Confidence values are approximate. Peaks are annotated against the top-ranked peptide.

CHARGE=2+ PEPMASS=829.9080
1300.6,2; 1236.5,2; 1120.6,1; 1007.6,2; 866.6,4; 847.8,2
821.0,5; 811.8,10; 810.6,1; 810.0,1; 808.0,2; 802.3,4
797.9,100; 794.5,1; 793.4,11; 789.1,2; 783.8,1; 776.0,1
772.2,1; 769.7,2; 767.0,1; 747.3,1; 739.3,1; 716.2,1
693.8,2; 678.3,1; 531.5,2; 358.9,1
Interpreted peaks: nothing assigned
Potential peptides: no reliable match

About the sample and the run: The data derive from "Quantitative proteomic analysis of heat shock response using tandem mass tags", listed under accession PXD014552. The biological material was derived from Saccharomyces cerevisiae. Yeast proteome changes during the heat shock response were quantified with TMT 2-plex labelling to assess the precision of peptide-level quantitation using multinotch MS3. Each labelled mix combines two conditions, was fractionated by basic-pH reversed-phase chromatography, and was analysed as a series of fractions; three such experiments were run. Reduction (TCEP), alkylation (iodoacetamide), chloroform-methanol cleanup, trypsin digestion, Sep-Pak desalting, TMT 2-plex labelling, basic-pH C18 fractionation into super-fractions, nano-LC C18 on Orbitrap Fusion/Lumos with CID MS2 ion trap and SPS-HCD MS3 (multinotch). Expect fragment mass errors of up to 0.5 m/z.